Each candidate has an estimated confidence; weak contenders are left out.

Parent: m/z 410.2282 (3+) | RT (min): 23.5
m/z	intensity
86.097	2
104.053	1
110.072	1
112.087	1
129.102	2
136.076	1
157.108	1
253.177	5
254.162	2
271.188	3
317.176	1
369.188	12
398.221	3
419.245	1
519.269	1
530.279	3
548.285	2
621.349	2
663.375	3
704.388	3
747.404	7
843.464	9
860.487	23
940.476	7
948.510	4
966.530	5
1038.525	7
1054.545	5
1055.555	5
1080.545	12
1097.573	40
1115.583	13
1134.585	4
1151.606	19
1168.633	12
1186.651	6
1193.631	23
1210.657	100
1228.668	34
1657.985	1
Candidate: RPDRRERML - 0.99
PTMs: none
Elemental formula: C49H89N21O14S
Precursor error: +0.7 ppm
Share of listed intensity explained: 40%
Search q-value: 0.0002
Source protein: Inactive glycosyltransferase 25 family member 3 (CERCAM, Q5T4B2)
Location: 330-338
Species: Homo sapiens
Precursor neutral mass: 1227.663 Da
Labelled peaks: 419.245 (y3 +RML); 548.285 (y4 +E); 704.388 (y5 +R); 860.487 (y6 +R); 254.162 (b2 +RP); 369.188 (b3 +D); 966.530 (b7); 1097.573 (b8 +M); 530.279 (y4-H2O); 843.464 (y6-NH3); 663.375 (b5-H2O); 1080.545 (b8-NH3); 1228.668 (precursor); 86.097 (imm(L/I)); 104.053 (imm(M)); 112.087 (imm(R-NH3))

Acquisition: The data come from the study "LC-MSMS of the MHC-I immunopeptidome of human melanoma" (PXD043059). In terms of species, the sample is from Homo sapiens. Sample conditions: extract: MHC class I immunoprecipitated peptides. Protease: none. The instrument used was orbitrap.